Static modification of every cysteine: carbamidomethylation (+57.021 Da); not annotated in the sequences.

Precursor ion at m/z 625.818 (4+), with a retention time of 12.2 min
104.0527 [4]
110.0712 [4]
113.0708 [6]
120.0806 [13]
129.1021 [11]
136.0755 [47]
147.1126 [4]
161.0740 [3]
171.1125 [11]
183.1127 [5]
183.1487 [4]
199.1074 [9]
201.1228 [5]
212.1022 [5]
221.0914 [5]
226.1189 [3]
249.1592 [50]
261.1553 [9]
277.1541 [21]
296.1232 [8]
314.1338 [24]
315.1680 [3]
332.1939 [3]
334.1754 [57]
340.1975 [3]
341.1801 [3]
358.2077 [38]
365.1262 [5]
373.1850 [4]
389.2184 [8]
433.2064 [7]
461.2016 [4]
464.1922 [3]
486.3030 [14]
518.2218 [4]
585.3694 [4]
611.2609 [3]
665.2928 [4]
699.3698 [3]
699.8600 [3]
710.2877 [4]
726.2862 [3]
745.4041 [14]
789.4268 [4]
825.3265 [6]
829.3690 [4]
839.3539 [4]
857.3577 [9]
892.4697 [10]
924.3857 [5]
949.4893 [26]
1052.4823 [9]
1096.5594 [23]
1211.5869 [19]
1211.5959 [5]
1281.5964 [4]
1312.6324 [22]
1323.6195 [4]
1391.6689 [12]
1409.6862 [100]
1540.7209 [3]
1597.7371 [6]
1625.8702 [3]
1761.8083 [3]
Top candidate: EVQM[Oxidation]HSFPLQFTLHCALLANK
Probability: 90%
Calculated mass: 2499.2403 Da
Explained intensity: 11%
Measured neutral mass: 2499.243 Da
Order taken from the database: E1-F7, P8-H14, C15-L18
Fragment annotation: {"y1": 147.1126, "y2": 261.1553, "y3": 332.1939, "y7": 789.4268, "y14": 1625.8702, "y1-H2O": 129.1021, "y3-NH3": 315.1680, "y12-H2O++": 699.3698, "y12-NH3++": 699.8600, "b6-H2O": 710.2877, "b7-H2O": 857.3577, "a2": 201.1228, "immonium M": 104.0527, "immonium H": 110.0712, "immonium F": 120.0806}

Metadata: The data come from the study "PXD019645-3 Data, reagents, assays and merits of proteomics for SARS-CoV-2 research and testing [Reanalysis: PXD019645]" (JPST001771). Conditions of this sample: material: cells. Cleaved with trypsin. Instrument of acquisition: Orbitrap Fusion Lumos.